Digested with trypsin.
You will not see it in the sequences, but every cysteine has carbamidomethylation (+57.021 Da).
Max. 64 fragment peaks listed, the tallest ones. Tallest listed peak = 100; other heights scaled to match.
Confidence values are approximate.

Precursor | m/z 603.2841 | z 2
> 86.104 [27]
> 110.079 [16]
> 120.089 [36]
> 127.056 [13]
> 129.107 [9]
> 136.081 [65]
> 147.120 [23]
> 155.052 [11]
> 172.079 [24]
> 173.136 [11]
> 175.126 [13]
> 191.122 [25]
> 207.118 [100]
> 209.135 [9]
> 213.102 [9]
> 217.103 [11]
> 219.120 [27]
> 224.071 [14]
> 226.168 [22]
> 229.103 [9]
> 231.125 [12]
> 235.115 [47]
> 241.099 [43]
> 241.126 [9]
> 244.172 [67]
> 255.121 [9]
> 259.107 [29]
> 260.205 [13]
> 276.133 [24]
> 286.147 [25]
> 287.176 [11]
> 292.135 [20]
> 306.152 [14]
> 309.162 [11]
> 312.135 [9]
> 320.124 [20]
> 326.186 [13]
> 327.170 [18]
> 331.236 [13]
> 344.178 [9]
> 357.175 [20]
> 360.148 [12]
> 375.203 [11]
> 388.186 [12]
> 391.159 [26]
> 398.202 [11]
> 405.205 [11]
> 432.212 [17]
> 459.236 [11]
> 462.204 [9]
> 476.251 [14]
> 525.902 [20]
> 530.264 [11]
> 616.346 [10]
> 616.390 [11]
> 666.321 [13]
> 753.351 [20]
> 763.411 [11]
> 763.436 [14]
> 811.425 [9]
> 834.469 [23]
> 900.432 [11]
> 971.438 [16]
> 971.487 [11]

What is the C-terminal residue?
It is lysine (K).

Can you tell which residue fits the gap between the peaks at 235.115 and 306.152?
The peaks are 71.037 apart, matching alanine (A) with residue mass 71.037.

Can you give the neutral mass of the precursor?
Using (m/z − 1.00728) × 2, the mass is 1204.554 Da.

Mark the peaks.
244.17 is y2, 375.20 is y3, 432.21 is y4, 666.32 is y6, 753.35 is y7, 900.43 is y8, 971.49 is y9, 235.12 is b2, 306.15 is b3, 217.10 is b2-H2O, 207.12 is a2, 292.14 is int. SFG

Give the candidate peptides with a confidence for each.
AYAFSSFGMPK [secure, 99%]
Probably co-isolated: GNSIAFGDIAIK (2+), giving 259.11 is b3, 331.24 is y3, 763.44 is y7, 834.47 is y8